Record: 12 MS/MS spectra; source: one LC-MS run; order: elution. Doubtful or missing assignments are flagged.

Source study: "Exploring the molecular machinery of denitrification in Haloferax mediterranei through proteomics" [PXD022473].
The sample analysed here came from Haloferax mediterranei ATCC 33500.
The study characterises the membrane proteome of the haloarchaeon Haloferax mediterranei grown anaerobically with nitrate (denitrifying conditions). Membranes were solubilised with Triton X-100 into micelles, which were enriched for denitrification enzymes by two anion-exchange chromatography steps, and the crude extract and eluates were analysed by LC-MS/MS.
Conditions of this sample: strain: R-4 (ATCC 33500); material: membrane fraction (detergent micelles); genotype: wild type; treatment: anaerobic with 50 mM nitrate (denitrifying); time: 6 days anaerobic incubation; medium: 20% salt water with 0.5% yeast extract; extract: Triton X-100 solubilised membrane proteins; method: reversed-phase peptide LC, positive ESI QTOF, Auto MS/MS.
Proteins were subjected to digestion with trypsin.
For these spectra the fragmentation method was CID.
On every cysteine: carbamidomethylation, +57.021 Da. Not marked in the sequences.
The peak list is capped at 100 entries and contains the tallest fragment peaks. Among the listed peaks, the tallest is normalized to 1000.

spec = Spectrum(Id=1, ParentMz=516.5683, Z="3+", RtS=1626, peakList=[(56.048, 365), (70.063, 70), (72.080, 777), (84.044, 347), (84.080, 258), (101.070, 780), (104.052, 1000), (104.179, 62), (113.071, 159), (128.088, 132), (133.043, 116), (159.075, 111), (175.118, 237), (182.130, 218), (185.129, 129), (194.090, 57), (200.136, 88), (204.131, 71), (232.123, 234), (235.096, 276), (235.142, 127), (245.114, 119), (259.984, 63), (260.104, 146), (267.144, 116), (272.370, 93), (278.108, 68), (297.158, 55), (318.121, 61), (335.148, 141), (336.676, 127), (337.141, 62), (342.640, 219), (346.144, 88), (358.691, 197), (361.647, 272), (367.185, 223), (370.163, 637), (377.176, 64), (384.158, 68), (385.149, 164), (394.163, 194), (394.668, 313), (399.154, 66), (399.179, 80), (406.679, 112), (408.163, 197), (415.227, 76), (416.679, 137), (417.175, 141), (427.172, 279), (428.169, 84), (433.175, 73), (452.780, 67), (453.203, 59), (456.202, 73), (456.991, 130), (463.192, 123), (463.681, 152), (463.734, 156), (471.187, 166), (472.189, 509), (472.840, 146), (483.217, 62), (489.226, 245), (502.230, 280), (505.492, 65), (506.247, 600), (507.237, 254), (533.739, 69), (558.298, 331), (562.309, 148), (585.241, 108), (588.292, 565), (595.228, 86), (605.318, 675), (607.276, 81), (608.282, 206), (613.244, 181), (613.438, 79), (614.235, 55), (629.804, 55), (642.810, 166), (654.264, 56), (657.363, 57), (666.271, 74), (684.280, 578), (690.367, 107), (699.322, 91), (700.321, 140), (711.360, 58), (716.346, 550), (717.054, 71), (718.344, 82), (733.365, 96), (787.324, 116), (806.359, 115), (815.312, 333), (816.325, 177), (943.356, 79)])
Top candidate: TGMHGEAMQVK(+43.01)CR (0.90)
Mass error: +1.8 ppm; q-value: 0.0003; Residues whose order the peaks leave open: T1-G2, M3-H4, G5-E6
Ion assignments: imm. V = 72.080; imm. E-H2O = 84.044; imm. Q = 101.070; imm. M = 104.052; imm. C(cam) = 133.043; b2 = 159.075; y1 = 175.118; y3-NH3++ = 245.114; internal MQ = 260.104; y2-NH3 = 318.121; y2 = 335.148; b7++ = 342.640; y5++ = 367.185; b8-H2O++ = 399.154; a4 = 399.179; b8++ = 408.163; b4 = 427.172; b9-H2O++ = 463.192; b9-NH3++ = 463.681; b9++ = 472.189; y3-NH3 = 489.226; y3 = 506.247; a6 = 585.241; y4-NH3 = 588.292; b6-H2O = 595.228; y4 = 605.318; b11++ = 607.276; b6 = 613.244; b7-H2O = 666.271; b7 = 684.280; y5-NH3 = 716.346; y5 = 733.365; a8 = 787.324; b8 = 815.312

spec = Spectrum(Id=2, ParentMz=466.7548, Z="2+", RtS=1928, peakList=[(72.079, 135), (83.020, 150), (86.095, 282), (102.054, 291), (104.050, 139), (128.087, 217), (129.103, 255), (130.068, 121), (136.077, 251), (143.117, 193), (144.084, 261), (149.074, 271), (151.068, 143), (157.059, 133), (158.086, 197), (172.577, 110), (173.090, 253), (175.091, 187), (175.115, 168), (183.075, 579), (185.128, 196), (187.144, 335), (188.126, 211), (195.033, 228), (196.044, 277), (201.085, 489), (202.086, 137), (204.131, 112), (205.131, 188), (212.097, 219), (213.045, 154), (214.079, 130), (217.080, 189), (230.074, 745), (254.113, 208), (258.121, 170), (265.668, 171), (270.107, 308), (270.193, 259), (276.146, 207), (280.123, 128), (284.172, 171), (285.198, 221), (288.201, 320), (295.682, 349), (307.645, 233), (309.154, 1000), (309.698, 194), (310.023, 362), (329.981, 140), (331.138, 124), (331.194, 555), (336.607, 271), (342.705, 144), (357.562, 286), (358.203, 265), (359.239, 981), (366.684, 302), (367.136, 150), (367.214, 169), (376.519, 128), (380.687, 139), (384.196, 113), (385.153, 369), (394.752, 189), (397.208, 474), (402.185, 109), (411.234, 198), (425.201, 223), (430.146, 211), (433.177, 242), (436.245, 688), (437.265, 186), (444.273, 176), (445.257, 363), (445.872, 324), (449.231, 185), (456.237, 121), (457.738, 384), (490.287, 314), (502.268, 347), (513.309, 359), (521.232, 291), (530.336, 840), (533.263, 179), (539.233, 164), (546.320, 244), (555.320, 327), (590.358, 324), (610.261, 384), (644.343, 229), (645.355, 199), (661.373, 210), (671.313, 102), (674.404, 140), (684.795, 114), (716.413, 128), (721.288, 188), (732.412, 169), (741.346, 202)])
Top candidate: EAAMK(+43.01)ALR (0.90)
Mass error: +4.4 ppm; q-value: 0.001; Residues whose order the peaks leave open: E1-A2
Ion assignments: imm. L/I = 86.095; a1 = 102.054; imm. M = 104.050; a2 = 173.090; y1 = 175.115; b2-H2O = 183.075; b2 = 201.085; b2 M+1 = 202.086; b3-H2O = 254.113; y4++ = 265.668; y2 = 288.201; y5++ = 331.194; y6-NH3++ = 358.203; y3 = 359.239; b4-H2O = 385.153; p-H2O++ = 457.738; y4-NH3 = 513.309; y4 = 530.336; y5-NH3 = 644.343; y5 = 661.373; y6 = 732.412; b7-NH3 = 741.346

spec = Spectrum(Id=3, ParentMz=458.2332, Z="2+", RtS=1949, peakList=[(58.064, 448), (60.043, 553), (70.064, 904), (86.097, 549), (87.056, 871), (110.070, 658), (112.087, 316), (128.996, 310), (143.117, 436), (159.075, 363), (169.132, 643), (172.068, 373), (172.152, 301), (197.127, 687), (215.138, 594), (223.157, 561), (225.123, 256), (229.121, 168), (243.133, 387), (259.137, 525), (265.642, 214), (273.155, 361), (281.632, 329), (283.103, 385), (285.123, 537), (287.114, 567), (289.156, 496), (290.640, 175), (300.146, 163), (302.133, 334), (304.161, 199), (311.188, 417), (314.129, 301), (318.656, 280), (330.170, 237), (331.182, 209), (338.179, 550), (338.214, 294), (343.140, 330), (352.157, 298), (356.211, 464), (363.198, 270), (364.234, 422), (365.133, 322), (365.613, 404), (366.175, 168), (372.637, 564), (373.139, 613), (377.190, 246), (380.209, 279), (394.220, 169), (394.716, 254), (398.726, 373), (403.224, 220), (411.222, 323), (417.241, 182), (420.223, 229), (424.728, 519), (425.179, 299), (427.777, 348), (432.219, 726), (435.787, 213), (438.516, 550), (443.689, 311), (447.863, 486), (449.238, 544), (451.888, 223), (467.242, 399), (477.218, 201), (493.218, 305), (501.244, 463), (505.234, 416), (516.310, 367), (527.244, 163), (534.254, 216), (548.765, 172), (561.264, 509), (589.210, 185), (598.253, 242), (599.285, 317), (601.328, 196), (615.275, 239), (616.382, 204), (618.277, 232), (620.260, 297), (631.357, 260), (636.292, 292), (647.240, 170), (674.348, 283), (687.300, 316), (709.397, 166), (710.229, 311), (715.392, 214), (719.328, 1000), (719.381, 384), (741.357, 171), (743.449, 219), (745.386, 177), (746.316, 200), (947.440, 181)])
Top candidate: PVVDSENR (0.60)
Ion assignments: imm. P = 70.064; imm. R-NH3 = 112.087; a2 = 169.132; b2 = 197.127; b4 = 411.222; y4 = 505.234; y5 = 620.260; y6 = 719.328

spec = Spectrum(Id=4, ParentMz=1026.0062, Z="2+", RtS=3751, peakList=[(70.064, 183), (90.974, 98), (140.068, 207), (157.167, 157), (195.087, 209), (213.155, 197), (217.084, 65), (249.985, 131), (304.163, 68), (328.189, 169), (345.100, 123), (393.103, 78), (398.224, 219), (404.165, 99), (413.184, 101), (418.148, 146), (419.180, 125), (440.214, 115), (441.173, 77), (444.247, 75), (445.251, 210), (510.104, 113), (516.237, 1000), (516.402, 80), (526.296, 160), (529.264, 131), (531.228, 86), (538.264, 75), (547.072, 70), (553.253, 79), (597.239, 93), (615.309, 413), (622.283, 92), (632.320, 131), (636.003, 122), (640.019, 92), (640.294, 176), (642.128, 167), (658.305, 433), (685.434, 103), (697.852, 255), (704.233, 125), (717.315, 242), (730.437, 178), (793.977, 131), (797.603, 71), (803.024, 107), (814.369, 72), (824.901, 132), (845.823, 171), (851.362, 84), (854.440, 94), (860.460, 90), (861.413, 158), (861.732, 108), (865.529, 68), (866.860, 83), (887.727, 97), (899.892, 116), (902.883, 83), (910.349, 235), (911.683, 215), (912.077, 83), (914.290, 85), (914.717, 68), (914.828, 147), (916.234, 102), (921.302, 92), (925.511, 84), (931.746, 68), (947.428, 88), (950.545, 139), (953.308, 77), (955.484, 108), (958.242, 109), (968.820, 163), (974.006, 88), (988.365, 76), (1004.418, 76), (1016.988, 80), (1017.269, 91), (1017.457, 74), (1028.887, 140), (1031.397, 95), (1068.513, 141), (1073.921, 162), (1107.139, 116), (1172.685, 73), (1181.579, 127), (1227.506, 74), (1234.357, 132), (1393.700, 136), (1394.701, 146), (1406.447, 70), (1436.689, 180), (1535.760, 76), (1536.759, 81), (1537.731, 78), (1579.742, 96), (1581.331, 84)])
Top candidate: VLDGSGQ(+0.98)PIDGGPEIVPDER (0.65)
Ion assignments: imm. P = 70.064; y2 = 304.163; b3 = 328.189; internal PIDGG = 440.214; y4 = 516.237; b6 = 529.264; y5 = 615.309; b7-H2O = 640.294; b7 = 658.305; y16-H2O++ = 824.901; p-H2O++ = 1016.988; y10 = 1068.513; y13 = 1393.700; y13 M+1 = 1394.701; b15 = 1436.689; b16 = 1535.760; b16 M+1 = 1536.759; y15 = 1579.742

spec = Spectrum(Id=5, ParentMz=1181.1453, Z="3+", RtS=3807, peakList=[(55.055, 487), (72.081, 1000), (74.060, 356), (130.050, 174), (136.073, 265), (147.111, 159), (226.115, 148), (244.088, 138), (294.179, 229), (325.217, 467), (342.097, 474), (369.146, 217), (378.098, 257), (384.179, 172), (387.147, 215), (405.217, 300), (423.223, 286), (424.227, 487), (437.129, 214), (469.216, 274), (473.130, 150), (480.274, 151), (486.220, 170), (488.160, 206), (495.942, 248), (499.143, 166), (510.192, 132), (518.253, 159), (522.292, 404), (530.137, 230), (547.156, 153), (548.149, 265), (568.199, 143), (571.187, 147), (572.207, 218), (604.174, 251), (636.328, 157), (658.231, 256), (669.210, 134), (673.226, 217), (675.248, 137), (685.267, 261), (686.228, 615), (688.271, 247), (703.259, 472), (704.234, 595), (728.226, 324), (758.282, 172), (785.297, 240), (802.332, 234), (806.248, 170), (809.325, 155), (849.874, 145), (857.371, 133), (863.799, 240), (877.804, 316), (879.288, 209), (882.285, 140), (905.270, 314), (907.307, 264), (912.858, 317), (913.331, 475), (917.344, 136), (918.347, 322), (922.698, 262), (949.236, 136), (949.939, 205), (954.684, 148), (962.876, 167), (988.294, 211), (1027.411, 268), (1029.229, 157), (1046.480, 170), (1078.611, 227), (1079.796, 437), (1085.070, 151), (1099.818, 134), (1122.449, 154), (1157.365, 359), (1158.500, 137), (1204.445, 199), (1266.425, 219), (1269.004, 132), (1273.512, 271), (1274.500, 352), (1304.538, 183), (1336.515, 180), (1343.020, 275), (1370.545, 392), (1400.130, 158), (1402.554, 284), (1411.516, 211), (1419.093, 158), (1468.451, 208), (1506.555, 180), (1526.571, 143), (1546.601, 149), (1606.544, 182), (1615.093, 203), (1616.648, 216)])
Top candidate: DSDDNGVVDSGEM(+15.99)TSN(+0.98)NAVDVEDDDEYNVEFK as its M+1 isotope (0.30); or DSDDNGVVDSGEM(+15.99)TSNN(+0.98)AVDVEDDDEYNVEFK as its M+1 isotope (0.25); or DSDDN(+0.98)GVVDSGEM(+15.99)TSNNAVDVEDDDEYNVEFK as its M+1 isotope (0.20); or DSDDNGVVDSGEM(+15.99)TSNNAVDVEDDDEYNVEFK as its M+2 isotope (0.15)
A deamidated peptide is hard to tell from a heavier isotope of the unmodified one.
Ion assignments (best match): imm. V = 72.081; y1++ = 74.060; imm. Y = 136.073; y1 = 147.111; y2 = 294.179; y3-H2O = 405.217; y3 = 423.223; y4 = 522.292; b5-NH3 = 530.137; b5 = 547.156; b6 = 604.174; y5 = 636.328; b7-NH3 = 686.228; b7 = 703.259; b8-NH3 = 785.297; b8 = 802.332; b9 = 917.344; b9 M+1 = 918.347; y9 = 1158.500; y22++ = 1269.004; y10 = 1273.512; y11 = 1402.554; y13 = 1616.648

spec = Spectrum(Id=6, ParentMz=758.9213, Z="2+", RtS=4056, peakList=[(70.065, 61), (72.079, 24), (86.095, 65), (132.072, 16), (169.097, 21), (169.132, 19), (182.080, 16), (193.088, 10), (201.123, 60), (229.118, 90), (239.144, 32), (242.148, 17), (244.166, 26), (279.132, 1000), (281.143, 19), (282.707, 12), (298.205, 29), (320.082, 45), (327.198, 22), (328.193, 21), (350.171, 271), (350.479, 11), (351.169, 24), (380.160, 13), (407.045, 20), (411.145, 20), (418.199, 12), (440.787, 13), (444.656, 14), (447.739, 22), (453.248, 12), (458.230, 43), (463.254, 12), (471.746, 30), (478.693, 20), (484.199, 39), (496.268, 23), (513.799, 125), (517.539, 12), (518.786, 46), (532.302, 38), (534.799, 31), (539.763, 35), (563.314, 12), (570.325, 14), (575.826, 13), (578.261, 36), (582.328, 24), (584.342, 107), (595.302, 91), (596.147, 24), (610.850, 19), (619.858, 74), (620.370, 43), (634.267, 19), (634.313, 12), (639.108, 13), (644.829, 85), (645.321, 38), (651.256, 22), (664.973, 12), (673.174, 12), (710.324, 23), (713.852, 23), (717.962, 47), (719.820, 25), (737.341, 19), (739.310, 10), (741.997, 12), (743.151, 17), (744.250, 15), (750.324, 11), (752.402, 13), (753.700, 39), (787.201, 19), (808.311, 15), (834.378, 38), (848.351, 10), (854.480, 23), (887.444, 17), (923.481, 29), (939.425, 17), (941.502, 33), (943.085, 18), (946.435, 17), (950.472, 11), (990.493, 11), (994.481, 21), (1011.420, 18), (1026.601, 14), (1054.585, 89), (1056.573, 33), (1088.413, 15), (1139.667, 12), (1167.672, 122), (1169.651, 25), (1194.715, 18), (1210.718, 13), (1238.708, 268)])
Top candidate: LAVRPTSESIIAPY (0.75)
Ion assignments: imm. P = 70.065; imm. V = 72.079; imm. L/I = 86.095; internal AP = 169.097; y1 = 182.080; internal SI = 201.123; y2 = 279.132; y3 = 350.171; y4 = 463.254; b11-NH3++ = 575.826; b11++ = 584.342; b12-H2O++ = 610.850; b12++ = 619.858; b8 = 854.480; b9 = 941.502; b10 = 1054.585; b11 = 1167.672; a12 = 1210.718; b12 = 1238.708

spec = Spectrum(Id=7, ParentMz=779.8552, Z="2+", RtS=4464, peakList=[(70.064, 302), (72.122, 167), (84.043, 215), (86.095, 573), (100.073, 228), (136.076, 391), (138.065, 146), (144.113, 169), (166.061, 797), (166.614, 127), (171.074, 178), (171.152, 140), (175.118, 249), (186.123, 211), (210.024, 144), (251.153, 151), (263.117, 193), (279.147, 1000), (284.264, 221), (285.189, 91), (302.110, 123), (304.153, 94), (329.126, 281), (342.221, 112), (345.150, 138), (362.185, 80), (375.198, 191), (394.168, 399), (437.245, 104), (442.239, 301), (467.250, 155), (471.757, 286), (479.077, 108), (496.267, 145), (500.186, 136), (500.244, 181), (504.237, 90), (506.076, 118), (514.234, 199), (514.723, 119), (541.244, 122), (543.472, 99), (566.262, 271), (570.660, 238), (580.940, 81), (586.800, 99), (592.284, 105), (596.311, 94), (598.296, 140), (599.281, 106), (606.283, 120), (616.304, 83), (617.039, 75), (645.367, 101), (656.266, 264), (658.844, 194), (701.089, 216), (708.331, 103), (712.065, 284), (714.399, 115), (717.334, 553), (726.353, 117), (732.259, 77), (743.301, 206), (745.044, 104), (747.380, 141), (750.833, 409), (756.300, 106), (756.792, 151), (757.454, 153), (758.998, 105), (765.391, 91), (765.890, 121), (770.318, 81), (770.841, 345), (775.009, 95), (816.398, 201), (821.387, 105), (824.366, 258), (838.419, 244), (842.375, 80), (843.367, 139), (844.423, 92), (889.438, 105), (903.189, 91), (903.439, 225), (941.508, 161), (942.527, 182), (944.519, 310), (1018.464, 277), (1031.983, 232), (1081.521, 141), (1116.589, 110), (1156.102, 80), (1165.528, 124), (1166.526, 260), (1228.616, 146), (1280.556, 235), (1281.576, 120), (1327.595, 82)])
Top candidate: (+27.99)-HIDFDSVPDLCGR (0.85)
Mass error: +4.9 ppm; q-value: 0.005; Residues whose order the peaks leave open: P8-G12
Ion assignments: imm. P = 70.064; imm. L/I = 86.095; a1 = 138.065; b1 = 166.061; y1 = 175.118; a2 = 251.153; b2 = 279.147; b3 = 394.168; b4 = 541.244; b5 = 656.266; y6 = 717.334; b6 = 743.301; p-H2O++ = 770.841; y7 = 816.398; b7-H2O = 824.366; b7 = 842.375; y8 = 903.439; y9 = 1018.464; y10 = 1165.528; y11 = 1280.556

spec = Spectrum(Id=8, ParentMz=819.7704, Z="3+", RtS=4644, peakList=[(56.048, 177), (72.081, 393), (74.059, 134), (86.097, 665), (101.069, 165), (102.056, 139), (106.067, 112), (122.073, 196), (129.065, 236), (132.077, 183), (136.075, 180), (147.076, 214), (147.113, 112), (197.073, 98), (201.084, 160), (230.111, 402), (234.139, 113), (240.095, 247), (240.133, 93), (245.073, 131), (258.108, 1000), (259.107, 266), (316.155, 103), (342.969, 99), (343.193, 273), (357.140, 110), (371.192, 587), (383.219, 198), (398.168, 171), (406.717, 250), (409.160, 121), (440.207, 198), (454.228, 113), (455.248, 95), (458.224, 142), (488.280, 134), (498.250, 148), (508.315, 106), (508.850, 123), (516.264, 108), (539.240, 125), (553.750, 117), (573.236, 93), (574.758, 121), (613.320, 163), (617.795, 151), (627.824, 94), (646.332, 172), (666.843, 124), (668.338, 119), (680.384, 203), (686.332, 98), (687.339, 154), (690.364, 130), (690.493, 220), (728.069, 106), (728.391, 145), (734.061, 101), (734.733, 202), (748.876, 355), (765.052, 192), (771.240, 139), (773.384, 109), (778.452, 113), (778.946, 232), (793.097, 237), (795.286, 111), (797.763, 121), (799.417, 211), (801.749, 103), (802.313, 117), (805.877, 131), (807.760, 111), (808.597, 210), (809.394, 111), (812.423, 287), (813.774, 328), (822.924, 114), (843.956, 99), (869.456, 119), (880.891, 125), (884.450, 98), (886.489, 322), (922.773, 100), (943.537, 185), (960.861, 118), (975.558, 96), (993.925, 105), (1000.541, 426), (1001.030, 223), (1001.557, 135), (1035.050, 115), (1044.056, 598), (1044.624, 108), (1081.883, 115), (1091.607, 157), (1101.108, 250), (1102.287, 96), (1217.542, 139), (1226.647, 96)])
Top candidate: (+27.99)-TQLSDLSEPVRVEPLPHADVVK (0.40)
Ion assignments: imm. V = 72.081; y1++ = 74.059; imm. L/I = 86.097; imm. Q = 101.069; a1 = 102.056; y1 = 147.113; a2 = 230.111; b2-H2O = 240.095; b2 = 258.108; a3 = 343.193; b3 = 371.192; y7++ = 383.219; b4-H2O = 440.207; b4 = 458.224; y9++ = 488.280; b11++ = 627.824; y12++ = 680.384; b6 = 686.332; y14++ = 778.452; p-H2O+++ = 813.774; y16++ = 886.489; y9 = 975.558; y18++ = 1000.541; y19-H2O++ = 1035.050; y19++ = 1044.056; y20-H2O++ = 1091.607

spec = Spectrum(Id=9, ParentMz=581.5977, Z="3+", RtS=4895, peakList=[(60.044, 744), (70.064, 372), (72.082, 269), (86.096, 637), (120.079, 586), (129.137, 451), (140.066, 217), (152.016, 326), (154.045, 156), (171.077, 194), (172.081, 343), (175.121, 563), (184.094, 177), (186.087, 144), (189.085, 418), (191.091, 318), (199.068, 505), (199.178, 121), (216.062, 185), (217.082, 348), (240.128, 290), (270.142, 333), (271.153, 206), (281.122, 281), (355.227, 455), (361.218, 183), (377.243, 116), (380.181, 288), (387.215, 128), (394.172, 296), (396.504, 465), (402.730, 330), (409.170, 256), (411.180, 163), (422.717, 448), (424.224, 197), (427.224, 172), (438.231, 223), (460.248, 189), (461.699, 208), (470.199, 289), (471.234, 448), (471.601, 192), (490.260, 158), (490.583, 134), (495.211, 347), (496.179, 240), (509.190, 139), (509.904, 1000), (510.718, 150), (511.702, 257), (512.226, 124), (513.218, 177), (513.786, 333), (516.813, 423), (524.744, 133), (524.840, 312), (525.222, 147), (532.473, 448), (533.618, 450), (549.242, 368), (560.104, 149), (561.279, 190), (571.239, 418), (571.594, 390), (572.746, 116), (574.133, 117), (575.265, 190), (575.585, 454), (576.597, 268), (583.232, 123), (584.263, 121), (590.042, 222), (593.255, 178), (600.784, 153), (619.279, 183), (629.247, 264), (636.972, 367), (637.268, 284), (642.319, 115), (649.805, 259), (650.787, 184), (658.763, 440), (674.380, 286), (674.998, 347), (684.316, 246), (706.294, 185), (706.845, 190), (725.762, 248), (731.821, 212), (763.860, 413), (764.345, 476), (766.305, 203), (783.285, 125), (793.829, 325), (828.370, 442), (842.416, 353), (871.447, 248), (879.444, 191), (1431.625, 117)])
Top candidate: SEDILEEITGQESVR and a calcium ion in place of two protons (+37.947 Da), position not fixed by the fragments (0.90)
Ion assignments: a1 = 60.044; imm. V = 72.082; imm. L/I = 86.096; y1 = 175.121; a2 = 189.085; b2-H2O = 199.068; b2 = 217.082; y3 = 361.218; y7-NH3++ = 380.181; y4 = 490.260; internal DILE(+37.95) = 509.190; p-H2O+++ = 575.585; y10-H2O++ = 584.263; y10++ = 593.255; y11++ = 649.805; y13++ = 763.860; y14++ = 828.370; y8-H2O = 871.447

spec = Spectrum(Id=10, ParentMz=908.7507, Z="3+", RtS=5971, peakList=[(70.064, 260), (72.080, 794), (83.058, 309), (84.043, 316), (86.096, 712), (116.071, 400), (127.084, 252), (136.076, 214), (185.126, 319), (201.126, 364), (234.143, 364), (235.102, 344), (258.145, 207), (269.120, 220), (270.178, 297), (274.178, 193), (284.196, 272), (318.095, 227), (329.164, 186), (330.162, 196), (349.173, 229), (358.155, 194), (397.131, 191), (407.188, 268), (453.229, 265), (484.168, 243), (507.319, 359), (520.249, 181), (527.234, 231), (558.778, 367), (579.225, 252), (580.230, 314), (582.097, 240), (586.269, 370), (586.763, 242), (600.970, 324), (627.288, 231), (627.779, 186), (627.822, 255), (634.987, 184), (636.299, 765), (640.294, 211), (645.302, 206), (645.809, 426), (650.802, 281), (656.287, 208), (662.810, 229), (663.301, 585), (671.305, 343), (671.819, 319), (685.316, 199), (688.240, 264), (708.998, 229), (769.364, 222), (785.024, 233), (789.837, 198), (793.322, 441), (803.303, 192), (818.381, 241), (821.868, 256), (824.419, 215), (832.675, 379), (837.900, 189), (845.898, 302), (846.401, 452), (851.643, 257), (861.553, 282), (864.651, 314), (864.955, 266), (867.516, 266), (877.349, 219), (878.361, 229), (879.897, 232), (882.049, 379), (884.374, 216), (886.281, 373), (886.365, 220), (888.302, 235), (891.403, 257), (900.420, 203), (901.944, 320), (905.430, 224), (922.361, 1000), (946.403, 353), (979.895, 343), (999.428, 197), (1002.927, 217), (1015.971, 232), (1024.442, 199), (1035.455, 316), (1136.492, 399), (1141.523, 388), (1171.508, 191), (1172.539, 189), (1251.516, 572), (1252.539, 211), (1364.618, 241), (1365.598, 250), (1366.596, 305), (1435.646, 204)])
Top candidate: QSSESALNEAK(+43.01)TALDTLEDVDDDSK (0.40)
Ion assignments: imm. V = 72.080; imm. E-H2O = 84.043; imm. L/I = 86.096; y2 = 234.143; internal DDS = 318.095; y3 = 349.173; y5 = 579.225; b11-NH3++ = 586.269; b12-H2O++ = 636.299; b12++ = 645.302; b13-H2O++ = 671.819; b7-H2O = 685.316; y7 = 793.322; y15-NH3++ = 845.898; y15-NH3++ M+1 = 846.401; b17++ = 901.944; y8 = 922.361; b9 = 946.403; b10-H2O = 999.428; y9 = 1035.455; y10 = 1136.492; b11-NH3 = 1171.508; y11 = 1251.516; y12 = 1364.618; y13 = 1435.646

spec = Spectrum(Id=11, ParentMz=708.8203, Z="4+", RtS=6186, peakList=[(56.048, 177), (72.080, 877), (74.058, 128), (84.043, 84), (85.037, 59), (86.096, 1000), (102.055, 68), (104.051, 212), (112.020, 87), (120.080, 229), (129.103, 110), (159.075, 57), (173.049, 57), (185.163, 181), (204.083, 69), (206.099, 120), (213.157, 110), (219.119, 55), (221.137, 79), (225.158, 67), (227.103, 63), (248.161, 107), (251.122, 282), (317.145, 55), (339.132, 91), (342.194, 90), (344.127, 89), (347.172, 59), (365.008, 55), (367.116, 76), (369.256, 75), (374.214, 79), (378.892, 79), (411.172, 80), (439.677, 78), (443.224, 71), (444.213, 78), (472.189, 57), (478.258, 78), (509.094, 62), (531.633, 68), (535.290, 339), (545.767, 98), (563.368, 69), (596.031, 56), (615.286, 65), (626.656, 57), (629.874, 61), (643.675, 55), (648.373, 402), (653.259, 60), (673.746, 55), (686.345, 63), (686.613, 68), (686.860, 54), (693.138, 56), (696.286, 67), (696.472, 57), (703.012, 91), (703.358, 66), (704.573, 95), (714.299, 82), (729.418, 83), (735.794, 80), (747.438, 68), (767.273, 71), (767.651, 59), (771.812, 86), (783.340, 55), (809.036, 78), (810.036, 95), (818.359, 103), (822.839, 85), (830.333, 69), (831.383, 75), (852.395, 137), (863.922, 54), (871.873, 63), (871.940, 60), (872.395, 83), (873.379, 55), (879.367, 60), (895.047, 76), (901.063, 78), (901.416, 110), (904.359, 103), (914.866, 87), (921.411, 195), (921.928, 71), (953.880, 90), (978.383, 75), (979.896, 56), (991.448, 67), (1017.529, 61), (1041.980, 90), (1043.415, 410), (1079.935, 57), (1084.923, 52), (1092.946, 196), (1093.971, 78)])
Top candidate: MFEDNIAGLVVTPEDDDGEVLGVMTK + a calcium ion in place of two protons (+37.947 Da) (site open) (0.40)
Ion assignments: imm. V = 72.080; imm. T = 74.058; imm. E-H2O = 84.043; imm. L/I = 86.096; imm. E = 102.055; imm. M = 104.051; imm. F = 120.080; y1-H2O = 129.103; y2 = 248.161; a2 = 251.122; y5 = 535.290; y6 = 648.373; p-NH3++++ = 704.573; y7 = 747.438; y14++ = 771.812; y16++ = 871.873; y17++ = 921.411; b9 = 991.448; y20++ = 1041.980

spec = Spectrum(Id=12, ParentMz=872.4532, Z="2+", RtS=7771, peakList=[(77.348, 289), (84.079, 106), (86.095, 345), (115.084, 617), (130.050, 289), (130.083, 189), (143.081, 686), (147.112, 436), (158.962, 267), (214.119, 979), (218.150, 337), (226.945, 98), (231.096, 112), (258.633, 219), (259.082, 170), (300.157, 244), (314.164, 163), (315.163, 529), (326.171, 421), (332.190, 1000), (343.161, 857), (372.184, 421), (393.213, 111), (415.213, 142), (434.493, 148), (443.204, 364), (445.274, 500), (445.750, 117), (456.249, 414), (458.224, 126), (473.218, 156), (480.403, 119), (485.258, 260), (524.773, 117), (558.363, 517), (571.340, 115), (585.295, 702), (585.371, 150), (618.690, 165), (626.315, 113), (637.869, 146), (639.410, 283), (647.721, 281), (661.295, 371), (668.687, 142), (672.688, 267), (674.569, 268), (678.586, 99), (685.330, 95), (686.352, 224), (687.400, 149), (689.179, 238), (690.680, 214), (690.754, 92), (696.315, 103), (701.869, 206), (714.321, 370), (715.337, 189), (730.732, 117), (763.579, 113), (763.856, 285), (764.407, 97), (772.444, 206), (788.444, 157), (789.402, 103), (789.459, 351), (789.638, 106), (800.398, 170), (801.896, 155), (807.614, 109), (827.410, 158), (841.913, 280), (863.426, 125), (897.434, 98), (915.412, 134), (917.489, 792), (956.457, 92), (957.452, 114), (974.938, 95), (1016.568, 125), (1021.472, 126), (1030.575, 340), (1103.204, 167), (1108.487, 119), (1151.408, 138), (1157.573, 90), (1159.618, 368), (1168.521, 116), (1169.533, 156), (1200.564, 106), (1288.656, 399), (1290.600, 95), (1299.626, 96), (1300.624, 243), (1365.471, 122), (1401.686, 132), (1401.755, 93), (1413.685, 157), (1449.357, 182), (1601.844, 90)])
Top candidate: (+43.01)-VAELEELETELLNAK (0.90)
Mass error: -1.1 ppm; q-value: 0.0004; Residues whose order the peaks leave open: none
Ion assignments: imm. L/I = 86.095; b1 = 143.081; y1 = 147.112; b2 = 214.119; y2 = 218.150; internal ET = 231.096; a3 = 315.163; y3 = 332.190; b3 = 343.161; y4 = 445.274; b4 = 456.249; internal LEEL = 485.258; y5 = 558.363; b5 = 585.295; y6 = 687.400; b6-H2O = 696.315; b6 = 714.321; y7 = 788.444; b7 = 827.410; y8 = 917.489; b8 = 956.457; y9 = 1030.575; y10 = 1159.618; b10-H2O = 1168.521; b10-H2O M+1 = 1169.533; y11 = 1288.656; b11 = 1299.626; y12 = 1401.755; y14 = 1601.844